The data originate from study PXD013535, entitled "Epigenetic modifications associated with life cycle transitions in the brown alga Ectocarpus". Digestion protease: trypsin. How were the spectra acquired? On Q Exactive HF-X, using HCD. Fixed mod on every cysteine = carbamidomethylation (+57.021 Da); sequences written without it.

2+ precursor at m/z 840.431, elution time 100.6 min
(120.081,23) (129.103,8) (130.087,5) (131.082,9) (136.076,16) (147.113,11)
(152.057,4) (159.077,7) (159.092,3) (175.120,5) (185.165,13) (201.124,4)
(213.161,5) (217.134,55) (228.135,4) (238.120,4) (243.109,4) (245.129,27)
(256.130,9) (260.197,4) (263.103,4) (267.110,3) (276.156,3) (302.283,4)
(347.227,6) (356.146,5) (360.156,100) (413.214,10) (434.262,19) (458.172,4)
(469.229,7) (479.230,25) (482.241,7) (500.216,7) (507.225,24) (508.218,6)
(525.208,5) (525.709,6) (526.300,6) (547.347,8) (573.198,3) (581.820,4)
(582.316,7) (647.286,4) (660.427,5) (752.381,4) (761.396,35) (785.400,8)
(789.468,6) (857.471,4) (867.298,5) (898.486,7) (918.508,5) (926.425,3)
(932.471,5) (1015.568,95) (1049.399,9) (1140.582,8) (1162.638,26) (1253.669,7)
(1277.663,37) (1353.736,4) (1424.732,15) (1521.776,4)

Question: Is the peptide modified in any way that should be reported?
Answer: The answer is no.

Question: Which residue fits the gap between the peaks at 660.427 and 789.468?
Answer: The interval measures 129.041 and matches glutamate (E), residue mass 129.043.

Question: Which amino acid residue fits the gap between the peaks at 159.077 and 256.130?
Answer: A gap of 97.053 fits proline (P), residue mass 97.053.

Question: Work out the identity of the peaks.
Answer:
| m/z | ion |
|---|---|
| 147.113 | y1 +K |
| 260.197 | y2 +L |
| 347.227 | y3 +S |
| 434.262 | y4 +S |
| 547.347 | y5 +I |
| 660.427 | y6 +L |
| 789.468 | y7 +E |
| 918.508 | y8 +E |
| 1015.568 | y9 +P |
| 1162.638 | y10 +F |
| 581.820 | y10²⁺ |
| 1277.663 | y11 +D |
| 1424.732 | y12 +F |
| 1521.776 | y13 +P |
| 761.396 | y13²⁺ |
| 159.077 | b2 +SA |
| 256.130 | b3 +P |
| 129.103 | y1-H2O |
| 130.087 | y1-NH3 |
| 238.120 | b3-H2O |
| 500.216 | b5-H2O |
| 647.286 | b6-H2O |
| 131.082 | a2 |
| 228.135 | a3 |
| 201.124 | internal IS |
| 217.134 | internal PF-CO |
| 245.129 | internal PF |
| 263.103 | internal FD |
| 356.146 | internal PEE |
| 360.156 | internal PFD |
| 469.229 | internal PEEL |
| 507.225 | internal PFDF |
| 582.316 | internal PEELI |
| 120.081 | imm F |

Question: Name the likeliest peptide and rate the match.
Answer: SAPFDFPEELISSLK
Probability correct: 0.99
Probable co-eluting peptide: MPCAEDYLSVVLNQLCVLHEK, charge 3, m/z 840.08; its peaks: y2 276.156, y3 413.214, y4 526.300, y6 785.400, b7 867.298, y7 898.486, y9 1140.582, y10 1253.669